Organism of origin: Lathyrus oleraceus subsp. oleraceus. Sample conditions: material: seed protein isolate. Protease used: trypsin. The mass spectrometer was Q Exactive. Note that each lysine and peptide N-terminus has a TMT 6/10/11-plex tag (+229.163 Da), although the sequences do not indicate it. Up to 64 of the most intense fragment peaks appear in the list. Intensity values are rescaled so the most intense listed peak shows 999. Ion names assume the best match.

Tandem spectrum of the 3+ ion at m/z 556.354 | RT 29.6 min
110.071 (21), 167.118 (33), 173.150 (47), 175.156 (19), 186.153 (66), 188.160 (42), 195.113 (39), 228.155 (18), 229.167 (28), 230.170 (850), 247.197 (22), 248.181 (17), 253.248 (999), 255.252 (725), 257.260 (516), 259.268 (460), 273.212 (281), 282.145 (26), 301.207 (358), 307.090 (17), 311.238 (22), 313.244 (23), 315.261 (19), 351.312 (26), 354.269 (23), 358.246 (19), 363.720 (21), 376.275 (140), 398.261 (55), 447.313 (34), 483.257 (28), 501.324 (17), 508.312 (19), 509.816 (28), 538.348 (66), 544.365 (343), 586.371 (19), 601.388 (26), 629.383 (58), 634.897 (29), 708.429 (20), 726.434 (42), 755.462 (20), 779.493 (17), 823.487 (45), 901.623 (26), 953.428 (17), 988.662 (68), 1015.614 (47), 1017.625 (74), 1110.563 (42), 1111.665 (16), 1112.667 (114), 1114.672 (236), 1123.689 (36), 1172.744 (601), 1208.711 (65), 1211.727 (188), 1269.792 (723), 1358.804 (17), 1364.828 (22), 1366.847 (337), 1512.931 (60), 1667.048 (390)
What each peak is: 230.170 (cleaved tag) | 273.212 (a1) | 282.145 (PPS internal) | 301.207 (b1) | 376.275 (y1) | 398.261 (b2) | 447.313 (y2) | 538.348 (y6 2+) | 544.365 (y3) | 629.383 (PSSK internal) | 726.434 (PPSSK internal) | 823.487 (PPPSSK internal) | 901.623 (y4) | 988.662 (y5) | 1123.689 (b7) | 1172.744 (y7) | 1269.792 (y8) | 1366.847 (y9) | 1667.048 (prec)
Leading candidate: APPPSSKPAK [0.99]
Molecular formula: C68[13C]12H134N15[15N]3O19
Calculated mass: 1666.0386 Da
Explained intensity: 51%
Cleavages seen: 9 of 9
Order taken from the database: none